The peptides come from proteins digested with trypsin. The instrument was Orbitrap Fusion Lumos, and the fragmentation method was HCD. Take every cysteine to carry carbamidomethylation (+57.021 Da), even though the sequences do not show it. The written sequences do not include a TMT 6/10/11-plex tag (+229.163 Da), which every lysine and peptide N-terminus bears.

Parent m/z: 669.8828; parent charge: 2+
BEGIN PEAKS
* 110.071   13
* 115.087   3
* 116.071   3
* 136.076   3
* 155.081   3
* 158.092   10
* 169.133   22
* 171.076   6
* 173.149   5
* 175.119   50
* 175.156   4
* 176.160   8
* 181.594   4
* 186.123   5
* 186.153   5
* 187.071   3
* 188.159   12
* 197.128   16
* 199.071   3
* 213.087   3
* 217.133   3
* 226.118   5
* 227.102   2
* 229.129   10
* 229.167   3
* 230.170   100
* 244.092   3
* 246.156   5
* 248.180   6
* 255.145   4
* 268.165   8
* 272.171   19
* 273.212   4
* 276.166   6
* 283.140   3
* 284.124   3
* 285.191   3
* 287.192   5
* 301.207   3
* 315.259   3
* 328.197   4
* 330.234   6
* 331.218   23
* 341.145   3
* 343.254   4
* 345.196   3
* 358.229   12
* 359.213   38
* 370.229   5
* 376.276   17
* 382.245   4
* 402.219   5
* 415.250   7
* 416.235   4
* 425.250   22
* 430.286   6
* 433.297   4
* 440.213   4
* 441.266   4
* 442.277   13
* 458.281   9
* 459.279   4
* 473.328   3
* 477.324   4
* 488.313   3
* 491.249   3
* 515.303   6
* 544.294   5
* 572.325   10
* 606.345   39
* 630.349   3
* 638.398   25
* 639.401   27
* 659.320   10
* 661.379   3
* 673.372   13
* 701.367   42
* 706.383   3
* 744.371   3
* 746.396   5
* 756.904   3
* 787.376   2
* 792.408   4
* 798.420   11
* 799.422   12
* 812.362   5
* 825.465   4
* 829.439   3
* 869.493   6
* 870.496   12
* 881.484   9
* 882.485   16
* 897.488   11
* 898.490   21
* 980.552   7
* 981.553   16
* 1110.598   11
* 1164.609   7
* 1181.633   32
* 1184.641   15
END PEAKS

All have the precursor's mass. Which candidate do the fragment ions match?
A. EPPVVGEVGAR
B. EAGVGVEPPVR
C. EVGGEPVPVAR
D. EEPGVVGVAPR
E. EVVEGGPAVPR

Which one? C, EVGGEPVPVAR.

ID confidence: high
Matched peaks: 158.092 (y1-NH3), 175.119 (y1), 229.129 (y2-NH3), 230.170 (cleaved tag), 244.092 (int(GGE)), 246.156 (y2), 268.165 (int(PVA)), 284.124 (int(GEP)), 328.197 (y3-NH3), 331.218 (a1), 341.145 (int(GGEP)), 359.213 (b1), 425.250 (y4-NH3), 430.286 (a2), 442.277 (y4), 458.281 (b2), 515.303 (b3), 572.325 (b4), 638.398 (y6), 673.372 (a5), 701.367 (b5), 798.420 (b6), 869.493 (a7), 881.484 (y9), 897.488 (b7), 980.552 (y10)